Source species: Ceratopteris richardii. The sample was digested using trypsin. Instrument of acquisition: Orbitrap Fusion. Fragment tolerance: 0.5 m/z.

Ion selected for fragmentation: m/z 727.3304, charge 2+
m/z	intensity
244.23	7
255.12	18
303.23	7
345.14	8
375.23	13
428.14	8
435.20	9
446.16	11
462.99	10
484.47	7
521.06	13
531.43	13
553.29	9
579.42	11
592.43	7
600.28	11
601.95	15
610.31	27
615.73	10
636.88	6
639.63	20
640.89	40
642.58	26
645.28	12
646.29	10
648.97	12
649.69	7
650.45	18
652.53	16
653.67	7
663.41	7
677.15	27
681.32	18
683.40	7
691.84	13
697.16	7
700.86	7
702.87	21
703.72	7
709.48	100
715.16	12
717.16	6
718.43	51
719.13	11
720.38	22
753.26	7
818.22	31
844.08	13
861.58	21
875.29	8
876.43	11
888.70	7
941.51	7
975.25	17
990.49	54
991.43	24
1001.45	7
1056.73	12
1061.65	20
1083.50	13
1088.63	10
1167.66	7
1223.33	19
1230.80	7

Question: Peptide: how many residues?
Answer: Residues: 15.

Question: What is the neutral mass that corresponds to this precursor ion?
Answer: A neutral mass of 1452.646 Da follows from (m/z − 1.00728) × 2.

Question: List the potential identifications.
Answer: FSSAADGPASQSSNK [0.99]

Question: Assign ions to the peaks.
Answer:
435.20  y4
650.45  y6
818.22  y8
875.29  y9
990.49  y10
1061.65  y11
531.43  y11 2+
610.31  y13 2+
579.42  b6
244.23  y2-NH3
375.23  b4-H2O
446.16  b5-H2O
1001.45  b11-H2O
1088.63  b12-H2O
718.43  prec-H2O 2+
991.43  y10 M+1

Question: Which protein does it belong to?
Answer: Resistance to phytophthora 1 (KP509_20G048800, A0A8T2SI89), residues 83 to 97.